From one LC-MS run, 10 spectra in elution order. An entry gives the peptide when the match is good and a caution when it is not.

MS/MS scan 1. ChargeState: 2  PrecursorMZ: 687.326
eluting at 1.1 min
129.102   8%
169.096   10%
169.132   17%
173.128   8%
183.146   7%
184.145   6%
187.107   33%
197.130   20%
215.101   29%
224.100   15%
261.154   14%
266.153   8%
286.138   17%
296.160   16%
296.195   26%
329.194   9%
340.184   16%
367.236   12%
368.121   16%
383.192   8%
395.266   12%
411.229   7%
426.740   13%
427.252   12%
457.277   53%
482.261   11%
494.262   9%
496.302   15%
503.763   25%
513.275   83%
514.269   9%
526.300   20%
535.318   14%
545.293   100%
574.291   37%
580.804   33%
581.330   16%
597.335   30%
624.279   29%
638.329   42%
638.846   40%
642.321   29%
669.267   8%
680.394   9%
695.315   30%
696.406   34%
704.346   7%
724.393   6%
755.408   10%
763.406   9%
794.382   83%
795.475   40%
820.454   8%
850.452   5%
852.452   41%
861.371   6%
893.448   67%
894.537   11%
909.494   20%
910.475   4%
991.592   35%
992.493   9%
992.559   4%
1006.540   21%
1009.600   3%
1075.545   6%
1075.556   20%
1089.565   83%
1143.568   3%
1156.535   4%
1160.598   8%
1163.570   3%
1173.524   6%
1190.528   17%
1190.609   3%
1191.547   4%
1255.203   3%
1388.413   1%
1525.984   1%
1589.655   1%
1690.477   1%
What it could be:
1. SLS[Phospho]PGPIEPSPGR, fairly confident, 85%
2. S[Phospho]LSPGPIEPSPGR, doubtful, 10%
Localization is not certain.
Neutral mass: 1372.637 Da
Peaks accounted for (top candidate):
- a2, 173.13
- y3, 329.19
- int PIE, 340.18
- b3, 368.12
- y8 2+, 426.74
- int PGPIE, 494.26
- y10 2+, 503.76
- y5, 513.28
- parent-H3PO4 2+, 638.33
- y6, 642.32
- y7, 755.41
- b8-H3PO4, 763.41
- y8, 852.45
- b8, 861.37
- y9, 909.49
- y10, 1006.54
- y11-H3PO4, 1075.56
- y11, 1173.52

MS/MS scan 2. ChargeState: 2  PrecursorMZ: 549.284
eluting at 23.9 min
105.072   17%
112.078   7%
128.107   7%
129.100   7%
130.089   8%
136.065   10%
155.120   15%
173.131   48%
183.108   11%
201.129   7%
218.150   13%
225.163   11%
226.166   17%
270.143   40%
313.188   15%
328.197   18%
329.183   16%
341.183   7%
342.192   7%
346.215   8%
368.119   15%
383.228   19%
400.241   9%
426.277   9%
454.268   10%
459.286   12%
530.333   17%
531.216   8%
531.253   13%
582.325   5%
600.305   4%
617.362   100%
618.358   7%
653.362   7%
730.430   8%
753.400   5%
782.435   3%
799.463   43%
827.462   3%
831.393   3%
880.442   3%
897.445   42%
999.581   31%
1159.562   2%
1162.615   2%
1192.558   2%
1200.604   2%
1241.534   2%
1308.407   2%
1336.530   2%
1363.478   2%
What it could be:
1. SIS[Phospho]ISAIQAK, confident, 99%
Neutral mass: 1096.553 Da
Peaks accounted for:
- y1-NH3, 130.09
- a2, 173.13
- y2, 218.15
- b3-H3PO4, 270.14
- int AIQ, 313.19
- y3-H2O, 328.20
- y3-NH3, 329.18
- y3, 346.22
- b3, 368.12
- b4-H3PO4, 383.23
- y8-H3PO4 2+, 400.24
- y4, 459.29
- y5, 530.33
- y6, 617.36
- b8-H3PO4, 782.44
- y8-H3PO4, 799.46
- y8, 897.45

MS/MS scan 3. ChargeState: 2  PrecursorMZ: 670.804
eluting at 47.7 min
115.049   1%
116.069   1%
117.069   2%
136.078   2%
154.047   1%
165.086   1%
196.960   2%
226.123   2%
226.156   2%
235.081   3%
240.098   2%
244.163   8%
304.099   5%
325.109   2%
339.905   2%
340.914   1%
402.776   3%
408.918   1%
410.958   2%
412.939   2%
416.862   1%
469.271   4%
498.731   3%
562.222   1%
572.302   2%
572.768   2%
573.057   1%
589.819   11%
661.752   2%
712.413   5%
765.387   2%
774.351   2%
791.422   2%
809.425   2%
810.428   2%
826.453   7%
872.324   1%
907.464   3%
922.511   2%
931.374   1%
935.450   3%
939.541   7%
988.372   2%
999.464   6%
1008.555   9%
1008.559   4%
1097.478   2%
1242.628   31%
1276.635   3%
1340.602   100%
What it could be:
1. S[Phospho]M[Oxidation]SLNSRPQPK, leaning, 65%
2. SM[Oxidation]S[Phospho]LNSRPQPK, doubtful, 35%
Localization is not certain.
Neutral mass: 1339.593 Da
Peaks accounted for (top candidate):
- y2, 244.16
- b3-H3PO4, 304.10
- y4, 469.27
- y6, 712.41
- b7-H3PO4, 774.35
- y7-NH3, 809.43
- y7, 826.45
- b7, 872.32
- y8-NH3, 922.51
- y8, 939.54
- b9-H3PO4, 999.46
- y9-H2O, 1008.56
- parent, 1340.60

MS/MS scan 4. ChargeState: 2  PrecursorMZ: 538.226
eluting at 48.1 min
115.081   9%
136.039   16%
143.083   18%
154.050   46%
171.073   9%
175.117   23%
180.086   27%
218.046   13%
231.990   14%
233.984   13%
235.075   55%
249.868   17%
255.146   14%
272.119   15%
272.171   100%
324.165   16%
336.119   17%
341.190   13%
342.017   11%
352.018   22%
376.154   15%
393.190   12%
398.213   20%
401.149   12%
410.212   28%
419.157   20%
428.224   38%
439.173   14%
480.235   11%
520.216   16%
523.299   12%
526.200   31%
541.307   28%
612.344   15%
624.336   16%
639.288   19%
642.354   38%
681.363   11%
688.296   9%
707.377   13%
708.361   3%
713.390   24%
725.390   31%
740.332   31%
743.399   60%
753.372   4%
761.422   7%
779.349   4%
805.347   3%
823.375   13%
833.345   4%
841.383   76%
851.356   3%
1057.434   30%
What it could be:
1. SM[Oxidation]TTISS[Phospho]PR, confident, 99%
Neutral mass: 1074.437 Da
Peaks accounted for:
- y1, 175.12
- b2, 235.08
- y2-NH3, 255.15
- y2, 272.17
- b3, 336.12
- y3-H3PO4, 341.19
- b4-H2O, 419.16
- y4-H3PO4, 428.22
- y3, 439.17
- y4, 526.20
- y5-H3PO4, 541.31
- y5, 639.29
- y6-H3PO4, 642.35
- y6, 740.33
- y7-H3PO4, 743.40
- y7-H2O, 823.38
- y7, 841.38

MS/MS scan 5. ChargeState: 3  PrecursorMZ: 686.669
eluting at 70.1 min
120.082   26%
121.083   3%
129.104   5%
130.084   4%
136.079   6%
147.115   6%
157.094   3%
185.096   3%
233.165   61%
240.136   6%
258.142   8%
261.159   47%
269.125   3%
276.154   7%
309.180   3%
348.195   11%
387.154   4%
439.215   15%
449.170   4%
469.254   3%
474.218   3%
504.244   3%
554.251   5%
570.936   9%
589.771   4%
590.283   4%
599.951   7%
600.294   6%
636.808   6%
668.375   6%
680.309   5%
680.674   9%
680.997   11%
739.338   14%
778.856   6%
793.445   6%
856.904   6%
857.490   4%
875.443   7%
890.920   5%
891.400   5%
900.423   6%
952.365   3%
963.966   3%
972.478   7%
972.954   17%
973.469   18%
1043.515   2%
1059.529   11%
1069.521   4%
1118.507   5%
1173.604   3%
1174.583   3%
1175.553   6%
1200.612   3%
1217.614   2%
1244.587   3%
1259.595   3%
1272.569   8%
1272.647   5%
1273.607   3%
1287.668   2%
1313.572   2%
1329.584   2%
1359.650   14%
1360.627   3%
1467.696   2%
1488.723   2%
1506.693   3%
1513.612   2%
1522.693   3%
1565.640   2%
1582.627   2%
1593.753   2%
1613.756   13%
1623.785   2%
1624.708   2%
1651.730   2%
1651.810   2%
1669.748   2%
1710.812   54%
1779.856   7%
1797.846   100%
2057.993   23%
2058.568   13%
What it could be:
1. LFSPGNLRATFDNADYEK, confident, 99%
Neutral mass: 2056.985 Da
Peaks accounted for:
- immonium F, 120.08
- y1-NH3, 130.08
- y1, 147.12
- a2, 233.17
- y2-H2O, 258.14
- b2, 261.16
- int PGN, 269.13
- y2, 276.15
- b3, 348.20
- y3, 439.22
- y4, 554.25
- y16 3+, 599.95
- parent-H2O 3+, 680.67
- parent-NH3 3+, 681.00
- y6, 739.34
- y13 2+, 778.86
- y16-NH3 2+, 890.92
- y17-H2O 2+, 963.97
- y17 2+, 972.95
- y11, 1329.58
- y14, 1613.76
- y15, 1710.81
- y16-H2O, 1779.86
- y16, 1797.85
- parent, 2057.99

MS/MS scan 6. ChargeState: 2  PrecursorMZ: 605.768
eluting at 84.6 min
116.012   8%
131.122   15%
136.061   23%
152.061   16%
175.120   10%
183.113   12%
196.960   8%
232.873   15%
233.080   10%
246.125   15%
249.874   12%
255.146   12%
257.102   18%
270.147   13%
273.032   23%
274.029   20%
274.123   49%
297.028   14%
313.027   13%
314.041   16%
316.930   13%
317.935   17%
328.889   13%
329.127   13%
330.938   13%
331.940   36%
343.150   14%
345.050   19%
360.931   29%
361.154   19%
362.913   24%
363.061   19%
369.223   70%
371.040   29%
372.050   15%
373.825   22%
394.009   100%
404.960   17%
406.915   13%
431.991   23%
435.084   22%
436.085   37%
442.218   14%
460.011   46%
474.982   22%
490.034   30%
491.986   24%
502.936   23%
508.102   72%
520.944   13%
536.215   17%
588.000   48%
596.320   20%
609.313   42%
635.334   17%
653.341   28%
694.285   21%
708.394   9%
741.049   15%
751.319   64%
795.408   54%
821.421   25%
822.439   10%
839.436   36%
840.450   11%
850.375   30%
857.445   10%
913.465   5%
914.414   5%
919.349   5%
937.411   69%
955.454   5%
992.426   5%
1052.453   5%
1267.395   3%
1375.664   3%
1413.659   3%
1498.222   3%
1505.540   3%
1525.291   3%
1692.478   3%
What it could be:
1. LC[Carbamidomethyl]SVGGTS[Phospho]PPR, confident, 98%
Neutral mass: 1209.521 Da
Peaks accounted for:
- y1, 175.12
- a2, 246.13
- y2-NH3, 255.15
- y5-H3PO4 2+, 270.15
- b2, 274.12
- b3-H2O, 343.15
- b3, 361.15
- y3, 369.22
- b4-H2O, 442.22
- y4, 536.22
- y6-H3PO4, 596.32
- y7-H3PO4, 653.34
- y6, 694.29
- y7, 751.32
- y9-H3PO4, 839.44
- y8, 850.38
- y9, 937.41

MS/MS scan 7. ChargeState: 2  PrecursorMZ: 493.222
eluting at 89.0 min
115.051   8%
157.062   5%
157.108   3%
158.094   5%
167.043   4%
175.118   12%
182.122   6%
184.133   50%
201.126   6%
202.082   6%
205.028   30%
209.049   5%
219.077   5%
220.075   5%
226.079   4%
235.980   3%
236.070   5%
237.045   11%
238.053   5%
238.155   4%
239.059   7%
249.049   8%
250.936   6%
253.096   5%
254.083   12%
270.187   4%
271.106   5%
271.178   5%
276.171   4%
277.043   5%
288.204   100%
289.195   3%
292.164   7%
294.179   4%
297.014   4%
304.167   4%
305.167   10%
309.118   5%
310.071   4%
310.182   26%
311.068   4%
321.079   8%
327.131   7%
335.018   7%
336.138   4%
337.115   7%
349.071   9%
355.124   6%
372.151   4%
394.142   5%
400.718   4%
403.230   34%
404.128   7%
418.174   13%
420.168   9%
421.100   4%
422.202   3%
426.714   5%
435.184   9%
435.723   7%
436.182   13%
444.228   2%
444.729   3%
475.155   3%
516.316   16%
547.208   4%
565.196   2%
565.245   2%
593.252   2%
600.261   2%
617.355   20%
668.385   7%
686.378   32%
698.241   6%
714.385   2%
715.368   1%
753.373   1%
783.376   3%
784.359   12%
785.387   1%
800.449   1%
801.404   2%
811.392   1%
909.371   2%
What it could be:
1. SNS[Phospho]TIDLR, confident, 99%
Neutral mass: 984.429 Da
Peaks accounted for:
- y1-H2O, 157.11
- y1-NH3, 158.09
- y1, 175.12
- b2, 202.08
- b3-H3PO4, 271.11
- y2-NH3, 271.18
- y2, 288.20
- b4-H3PO4, 372.15
- y7-H3PO4 2+, 400.72
- y3, 403.23
- parent-H3PO4 2+, 444.23
- y4, 516.32
- b5-H2O, 565.20
- b6-H3PO4, 600.26
- y5, 617.36
- y6-H3PO4, 686.38
- b6, 698.24
- y6, 784.36

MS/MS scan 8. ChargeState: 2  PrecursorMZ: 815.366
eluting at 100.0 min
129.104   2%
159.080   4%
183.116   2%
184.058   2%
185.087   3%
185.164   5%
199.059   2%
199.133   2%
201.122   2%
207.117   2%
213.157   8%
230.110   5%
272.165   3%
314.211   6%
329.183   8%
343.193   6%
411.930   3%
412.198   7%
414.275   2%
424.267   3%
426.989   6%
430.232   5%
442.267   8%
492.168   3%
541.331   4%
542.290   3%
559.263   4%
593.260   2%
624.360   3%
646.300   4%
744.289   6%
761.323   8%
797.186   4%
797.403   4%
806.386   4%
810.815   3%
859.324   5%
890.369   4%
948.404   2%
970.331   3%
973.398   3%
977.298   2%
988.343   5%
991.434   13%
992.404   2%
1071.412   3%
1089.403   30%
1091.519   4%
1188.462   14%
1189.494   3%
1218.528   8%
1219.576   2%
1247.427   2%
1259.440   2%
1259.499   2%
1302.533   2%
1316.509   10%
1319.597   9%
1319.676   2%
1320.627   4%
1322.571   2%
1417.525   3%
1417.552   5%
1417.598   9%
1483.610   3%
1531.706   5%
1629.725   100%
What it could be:
1. IVTGAVTEDSES[Phospho]VDK, fairly confident, 90%
2. IVTGAVTEDS[Phospho]ESVDK, doubtful, 5%
Localization is not certain.
Neutral mass: 1628.717 Da
Peaks accounted for (top candidate):
- a2, 185.16
- int VT, 201.12
- b2, 213.16
- b3, 314.21
- int VTGA, 329.18
- y3-H2O, 343.19
- y4-H3PO4, 430.23
- b5, 442.27
- b6, 541.33
- y5-H3PO4, 559.26
- b7-H2O, 624.36
- y6-H3PO4, 646.30
- y6, 744.29
- y7-H3PO4, 761.32
- y7, 859.32
- y8-H3PO4, 890.37
- y8-H2O, 970.33
- y8, 988.34
- y9-H3PO4, 991.43
- y9, 1089.40
- y10, 1188.46
- y12-H3PO4, 1218.53
- y11, 1259.50
- y12, 1316.51
- y13-H3PO4, 1319.60
- y13, 1417.55
- b14, 1483.61
- parent, 1629.73

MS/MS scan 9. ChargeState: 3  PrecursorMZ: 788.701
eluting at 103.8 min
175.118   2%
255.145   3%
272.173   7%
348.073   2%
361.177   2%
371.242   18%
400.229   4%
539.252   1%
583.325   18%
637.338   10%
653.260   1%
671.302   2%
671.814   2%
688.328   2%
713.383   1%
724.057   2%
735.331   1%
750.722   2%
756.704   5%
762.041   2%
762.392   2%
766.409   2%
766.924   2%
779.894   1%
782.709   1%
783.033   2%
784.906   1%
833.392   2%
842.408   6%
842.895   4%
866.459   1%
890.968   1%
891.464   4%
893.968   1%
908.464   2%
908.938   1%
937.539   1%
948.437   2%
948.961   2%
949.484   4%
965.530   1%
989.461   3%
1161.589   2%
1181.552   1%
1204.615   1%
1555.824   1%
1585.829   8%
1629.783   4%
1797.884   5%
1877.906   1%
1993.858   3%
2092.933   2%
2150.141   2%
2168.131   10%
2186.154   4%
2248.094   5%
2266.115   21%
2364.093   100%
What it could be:
1. VGSRPGT[Phospho]PGGVSSRPQT[Phospho]PDVPR, tentative, 45%
2. VGS[Phospho]RPGTPGGVSSRPQT[Phospho]PDVPR, tentative, 40%
Localization is not certain.
Neutral mass: 2363.081 Da
Peaks accounted for (top candidate):
- y1, 175.12
- y2-NH3, 255.15
- y2, 272.17
- y3, 371.24
- b4, 400.23
- y5, 583.33
- b7-H3PO4, 637.34
- b14 2+, 688.33
- b7, 735.33
- y15-H3PO4 2+, 766.41
- parent-H2O 3+, 782.71
- parent-NH3 3+, 783.03
- b17-H3PO4 2+, 842.41
- y8-H3PO4, 891.46
- b19-H3PO4 2+, 948.44
- y8, 989.46
- y15, 1629.78
- b19, 1993.86
- b20, 2092.93
- parent, 2364.09

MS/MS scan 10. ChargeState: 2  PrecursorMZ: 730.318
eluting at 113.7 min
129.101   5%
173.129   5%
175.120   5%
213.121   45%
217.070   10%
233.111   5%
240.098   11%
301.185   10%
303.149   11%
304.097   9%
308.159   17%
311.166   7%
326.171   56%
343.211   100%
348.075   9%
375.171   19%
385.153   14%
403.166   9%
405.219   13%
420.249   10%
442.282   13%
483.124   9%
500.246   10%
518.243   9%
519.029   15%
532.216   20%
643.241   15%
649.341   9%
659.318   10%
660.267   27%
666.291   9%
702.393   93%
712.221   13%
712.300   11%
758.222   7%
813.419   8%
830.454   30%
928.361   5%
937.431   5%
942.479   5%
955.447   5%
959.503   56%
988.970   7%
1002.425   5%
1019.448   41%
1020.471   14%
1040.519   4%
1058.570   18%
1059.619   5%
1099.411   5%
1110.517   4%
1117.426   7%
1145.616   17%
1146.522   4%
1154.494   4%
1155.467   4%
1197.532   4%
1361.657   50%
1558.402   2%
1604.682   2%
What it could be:
1. S[Phospho]M[Oxidation]SVEQPYVPAR, confident, 99%
Neutral mass: 1458.621 Da
Peaks accounted for:
- y1, 175.12
- b2-H3PO4, 217.07
- b3-H3PO4, 304.10
- y3, 343.21
- b4-H3PO4, 403.17
- y4, 442.28
- b4-H2O, 483.12
- b5-H3PO4, 532.22
- b6-H3PO4, 660.27
- y6, 702.39
- y7-NH3, 813.42
- y7, 830.45
- y8-NH3, 942.48
- y8, 959.50
- b9-H3PO4, 1019.45
- y9, 1058.57
- b9-H2O, 1099.41
- b9, 1117.43
- y10, 1145.62

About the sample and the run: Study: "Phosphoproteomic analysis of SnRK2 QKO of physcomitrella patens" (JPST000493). Experimental condition: organism: Physcomitrella patens. The sample was digested using trypsin. Tandem mass spectra were obtained on TripleTOF 5600.